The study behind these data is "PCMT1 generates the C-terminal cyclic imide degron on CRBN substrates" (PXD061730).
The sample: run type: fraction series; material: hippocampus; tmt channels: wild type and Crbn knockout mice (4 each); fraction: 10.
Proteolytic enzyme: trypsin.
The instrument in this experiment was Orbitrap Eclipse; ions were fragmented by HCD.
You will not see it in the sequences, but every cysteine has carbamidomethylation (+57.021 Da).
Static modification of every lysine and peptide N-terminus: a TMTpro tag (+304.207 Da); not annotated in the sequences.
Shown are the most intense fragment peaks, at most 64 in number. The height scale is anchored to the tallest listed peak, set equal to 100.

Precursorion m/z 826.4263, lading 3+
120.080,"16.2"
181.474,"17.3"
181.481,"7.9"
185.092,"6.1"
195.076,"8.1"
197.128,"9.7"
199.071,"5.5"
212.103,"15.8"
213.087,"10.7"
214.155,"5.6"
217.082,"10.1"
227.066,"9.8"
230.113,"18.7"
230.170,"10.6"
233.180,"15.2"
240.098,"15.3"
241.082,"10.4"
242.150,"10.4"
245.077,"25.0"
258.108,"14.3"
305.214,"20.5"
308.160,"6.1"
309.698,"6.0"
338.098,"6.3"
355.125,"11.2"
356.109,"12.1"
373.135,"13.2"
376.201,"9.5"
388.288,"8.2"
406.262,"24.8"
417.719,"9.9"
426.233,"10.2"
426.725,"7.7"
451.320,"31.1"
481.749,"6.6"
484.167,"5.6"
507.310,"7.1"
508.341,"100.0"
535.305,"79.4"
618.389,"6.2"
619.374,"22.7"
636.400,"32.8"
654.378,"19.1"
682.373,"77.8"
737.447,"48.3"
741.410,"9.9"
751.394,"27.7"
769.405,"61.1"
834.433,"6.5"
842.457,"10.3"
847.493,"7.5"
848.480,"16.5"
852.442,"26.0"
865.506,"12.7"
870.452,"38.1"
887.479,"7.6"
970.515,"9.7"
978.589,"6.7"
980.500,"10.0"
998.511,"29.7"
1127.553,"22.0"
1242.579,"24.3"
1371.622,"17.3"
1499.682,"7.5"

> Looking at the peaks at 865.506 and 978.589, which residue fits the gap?
A difference of 113.083 is observed; it matches leucine or isoleucine (L/I), residue mass 113.084.

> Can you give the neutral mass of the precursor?
Using (m/z − 1.00728) × 3, the mass is 2476.257 Da.

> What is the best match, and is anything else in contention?
  TEFSTQEDEQLQTQGK (confidence 0.99)

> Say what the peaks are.
y2 at 508.341 | b2 at 535.305 | b3 at 682.373 | b4 at 769.405 | y4 at 737.447 | b5 at 870.452 | y3 at 636.400 | y1 at 451.320 | b6 at 998.511 | b4-H2O at 751.394 | b5-H2O at 852.442 | int ED at 245.077 | b1 at 406.262 | b8 at 1242.579 | y3-NH3 at 619.374 | b7 at 1127.553 | cleaved tag at 305.214 | a3 at 654.378 | int TQ at 230.113 | b9 at 1371.622 | y5-NH3 at 848.480 | Imm-F at 120.080 | int TQ-H2O at 212.103 | int QE-H2O at 240.098 | int QE at 258.108 | int QED at 373.135 | y5 at 865.506 | int QED-H2O at 355.125 | int QL at 242.150 | a5 at 842.457 | int ED-CO at 217.082 | b6-H2O at 980.500 | a4 at 741.410 | int ED-H2O at 227.066 | a6 at 970.515 | y5-H2O at 847.493 | b10 at 1499.682 | a2 at 507.310 | y6 at 978.589 | y3-H2O at 618.389 | int QL-CO at 214.155

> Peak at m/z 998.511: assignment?
Peak m/z 998.511 -> b6: the first 6 residues (TEFSTQ), charge 1+.